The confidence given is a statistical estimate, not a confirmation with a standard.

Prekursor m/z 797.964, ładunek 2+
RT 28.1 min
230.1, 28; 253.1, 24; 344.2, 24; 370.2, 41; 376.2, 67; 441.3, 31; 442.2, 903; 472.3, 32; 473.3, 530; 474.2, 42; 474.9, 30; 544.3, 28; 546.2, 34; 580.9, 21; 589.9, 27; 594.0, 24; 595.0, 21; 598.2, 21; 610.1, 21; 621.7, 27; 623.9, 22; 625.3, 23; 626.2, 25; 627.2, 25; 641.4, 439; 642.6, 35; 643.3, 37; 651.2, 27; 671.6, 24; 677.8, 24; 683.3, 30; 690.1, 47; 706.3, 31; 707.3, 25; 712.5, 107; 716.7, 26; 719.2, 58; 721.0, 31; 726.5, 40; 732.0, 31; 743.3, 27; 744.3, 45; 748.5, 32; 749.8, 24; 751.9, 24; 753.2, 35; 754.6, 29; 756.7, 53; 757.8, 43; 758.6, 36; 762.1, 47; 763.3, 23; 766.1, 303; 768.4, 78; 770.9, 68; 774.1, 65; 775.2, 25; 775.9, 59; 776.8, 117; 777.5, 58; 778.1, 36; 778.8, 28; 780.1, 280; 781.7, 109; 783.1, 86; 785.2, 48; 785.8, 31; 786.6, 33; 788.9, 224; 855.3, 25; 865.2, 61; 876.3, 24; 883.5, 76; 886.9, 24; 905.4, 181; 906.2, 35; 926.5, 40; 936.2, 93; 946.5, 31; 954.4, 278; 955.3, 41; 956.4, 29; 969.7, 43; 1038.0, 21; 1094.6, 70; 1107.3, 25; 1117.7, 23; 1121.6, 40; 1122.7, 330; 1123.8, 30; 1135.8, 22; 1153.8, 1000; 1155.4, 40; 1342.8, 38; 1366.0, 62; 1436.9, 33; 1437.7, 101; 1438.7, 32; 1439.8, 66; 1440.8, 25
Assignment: (+229.16)-PDPSK(+42.01)SAPAPK(+229.16) (confident)
Mods: a TMT 6/10/11-plex tag on the N-terminus, acetylation on K5 and a TMT 6/10/11-plex tag on K11; Formula: C66[13C]8H121N15[15N]2O21; Monoisotopic mass: 1593.9132 Da; Intensity explained: 52%; Backbone bonds with an ion: 7 of 10; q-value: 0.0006; Protein match: Histone H2B type 3-B (H2BC26, Q8N257); Protein's organism: Homo sapiens; Residues whose order the peaks leave open: P1-D2, P3-S4, K5-S6
Peak labels:
* 376.2 = y1
* 442.2 = b2
* 473.3 = y2
* 474.2 = y2 isotope
* 544.3 = y3
* 598.2 = a4
* 626.2 = b4
* 641.4 = y4
* 712.5 = y5
* 788.9 = parent-H2O++
* 883.5 = b6
* 936.2 = b7-H2O
* 954.4 = b7
* 955.3 = b7 isotope
* 1122.7 = b9
* 1123.8 = b9 isotope
* 1153.8 = y9

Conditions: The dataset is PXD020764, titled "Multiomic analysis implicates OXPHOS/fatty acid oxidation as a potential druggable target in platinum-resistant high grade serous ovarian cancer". The sample was sourced from Homo sapiens. Sample conditions: material: cells; health: high grade serous ovarian cancer; extract: acetyl-lysine peptide enrichment (acetylome); multiplexed conditions: cell line pairs (platinum-sensitive and resistant), carboplatin 8 h, 24 h or vehicle, plus bridge channel. Proteolysis: trypsin. Spectra were acquired by CID fragmentation; the instrument was Orbitrap Fusion. Fragments were measured at unit resolution, so match them within 0.5 m/z.